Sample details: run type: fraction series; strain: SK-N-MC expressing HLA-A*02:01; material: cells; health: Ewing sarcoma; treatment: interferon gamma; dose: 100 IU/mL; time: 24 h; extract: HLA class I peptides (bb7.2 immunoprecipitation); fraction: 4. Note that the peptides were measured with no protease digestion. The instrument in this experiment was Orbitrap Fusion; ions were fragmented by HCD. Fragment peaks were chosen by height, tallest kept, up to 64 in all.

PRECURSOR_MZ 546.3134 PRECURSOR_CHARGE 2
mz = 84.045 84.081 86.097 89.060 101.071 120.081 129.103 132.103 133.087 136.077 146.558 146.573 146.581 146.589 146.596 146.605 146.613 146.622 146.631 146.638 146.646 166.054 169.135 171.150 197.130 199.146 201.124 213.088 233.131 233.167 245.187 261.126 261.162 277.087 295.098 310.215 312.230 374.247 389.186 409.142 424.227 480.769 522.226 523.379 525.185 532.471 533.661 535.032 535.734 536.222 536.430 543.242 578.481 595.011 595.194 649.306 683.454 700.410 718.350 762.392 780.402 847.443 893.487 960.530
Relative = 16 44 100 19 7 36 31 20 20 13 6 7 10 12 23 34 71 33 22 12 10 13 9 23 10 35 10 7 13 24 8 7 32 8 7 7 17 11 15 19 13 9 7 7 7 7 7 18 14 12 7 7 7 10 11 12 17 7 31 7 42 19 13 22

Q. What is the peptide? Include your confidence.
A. VVLPYQM(ox)LL
How sure: almost certain

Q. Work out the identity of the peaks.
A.
* 84.045 = immonium Q-NH3
* 86.097 = immonium L/I
* 101.071 = immonium Q
* 132.103 = y1
* 136.077 = immonium Y
* 171.150 = a2
* 199.146 = b2
* 245.187 = y2
* 310.215 = internal VLP
* 312.230 = b3
* 389.186 = internal PYQ
* 536.222 = internal PYQM(ox)
* 649.306 = internal PYQM(ox)L
* 700.410 = b6
* 780.402 = y6
* 847.443 = b7
* 893.487 = y7
* 960.530 = b8
Looks chimeric with: FLLPVINEM(ox) (2+), giving y1 166.054, b2 261.162, y2 295.098, b3 374.247, y3 409.142, y4 522.226, b6 683.454, y6 718.350